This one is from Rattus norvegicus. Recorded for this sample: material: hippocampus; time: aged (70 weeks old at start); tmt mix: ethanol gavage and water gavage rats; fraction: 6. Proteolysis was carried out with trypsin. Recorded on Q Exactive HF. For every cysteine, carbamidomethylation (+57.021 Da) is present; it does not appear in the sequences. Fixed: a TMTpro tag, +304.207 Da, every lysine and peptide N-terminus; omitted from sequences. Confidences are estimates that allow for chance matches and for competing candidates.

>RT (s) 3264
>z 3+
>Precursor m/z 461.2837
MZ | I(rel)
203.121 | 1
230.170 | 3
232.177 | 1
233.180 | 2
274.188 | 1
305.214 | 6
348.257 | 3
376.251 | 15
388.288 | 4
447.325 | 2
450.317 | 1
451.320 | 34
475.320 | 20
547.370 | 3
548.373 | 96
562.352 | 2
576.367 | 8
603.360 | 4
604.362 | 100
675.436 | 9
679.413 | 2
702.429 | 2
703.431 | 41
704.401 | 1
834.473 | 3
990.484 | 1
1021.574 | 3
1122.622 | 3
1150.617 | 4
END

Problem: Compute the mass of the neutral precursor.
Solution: That works out to 1380.829 Da: (m/z − 1.00728) × 3.

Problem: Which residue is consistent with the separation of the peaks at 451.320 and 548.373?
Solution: Difference 97.053, in line with proline (P) (residue mass 97.053).

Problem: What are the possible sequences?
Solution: AVEVMPK - confident

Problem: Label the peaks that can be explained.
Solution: b3 at 604.362; y2 at 548.373; b4 at 703.431; y1 at 451.320; b2 at 475.320; b1 at 376.251; a4 at 675.436; a3 at 576.367; intact tag at 305.214; a1 at 348.257; b5 at 834.473; y3 at 679.413; a2 at 447.325

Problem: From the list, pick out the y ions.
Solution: y1, y2 and y3.

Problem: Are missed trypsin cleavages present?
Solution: No.

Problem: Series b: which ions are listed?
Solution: b1, b2, b3, b4 and b5.

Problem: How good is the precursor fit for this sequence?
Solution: Calc. m/z 461.2838, error -0.2 ppm.